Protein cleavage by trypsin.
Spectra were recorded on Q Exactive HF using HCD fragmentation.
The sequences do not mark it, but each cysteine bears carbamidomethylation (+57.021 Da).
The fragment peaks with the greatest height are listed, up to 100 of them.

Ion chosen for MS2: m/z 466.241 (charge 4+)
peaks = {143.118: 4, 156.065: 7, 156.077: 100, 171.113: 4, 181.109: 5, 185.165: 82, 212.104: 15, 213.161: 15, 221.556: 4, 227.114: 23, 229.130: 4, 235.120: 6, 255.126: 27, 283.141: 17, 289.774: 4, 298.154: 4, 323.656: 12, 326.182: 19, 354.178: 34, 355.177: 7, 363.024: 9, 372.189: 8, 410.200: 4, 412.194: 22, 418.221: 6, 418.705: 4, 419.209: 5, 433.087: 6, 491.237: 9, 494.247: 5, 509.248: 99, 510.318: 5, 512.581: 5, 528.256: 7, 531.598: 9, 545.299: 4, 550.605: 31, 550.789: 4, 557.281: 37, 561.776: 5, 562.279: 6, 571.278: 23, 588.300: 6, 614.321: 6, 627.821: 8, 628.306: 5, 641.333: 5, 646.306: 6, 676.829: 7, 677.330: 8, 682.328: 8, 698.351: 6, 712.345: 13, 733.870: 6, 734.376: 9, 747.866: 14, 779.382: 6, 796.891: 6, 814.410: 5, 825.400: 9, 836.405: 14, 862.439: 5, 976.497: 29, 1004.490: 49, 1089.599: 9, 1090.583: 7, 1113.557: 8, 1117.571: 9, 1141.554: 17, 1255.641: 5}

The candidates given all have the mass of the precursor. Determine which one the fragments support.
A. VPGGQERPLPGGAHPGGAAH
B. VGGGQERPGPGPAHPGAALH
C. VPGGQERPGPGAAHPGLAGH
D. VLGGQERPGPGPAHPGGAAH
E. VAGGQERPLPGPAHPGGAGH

Pick D, VLGGQERPGPGPAHPGGAAH.

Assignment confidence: very high, 99%
Peak identities: internal LG-CO (143.118) | y(1) (156.077) | internal LG (171.113) | a(2) (185.165) | internal GPG (212.104) | b(2) (213.161) | y(2) (227.114) | internal HP (235.120) | y(6)²⁺ (255.126) | internal PGGA (283.141) | y(3) (298.154) | y(7)²⁺ (323.656) | internal PGGAA (354.178) | y(4) (355.177) | y(5) (412.194) | y(6) (509.248) | y(16)³⁺ (512.581) | y(17)³⁺ (531.598) | y(18)³⁺ (550.605) | internal PGPAHP (557.281) | y(13)²⁺ (561.776) | y(13)²⁺ M+1 (562.279) | y(19)³⁺ (588.300) | y(7) (646.306) | y(17)²⁺ (796.891) | y(9) (814.410) | y(18)²⁺ (825.400)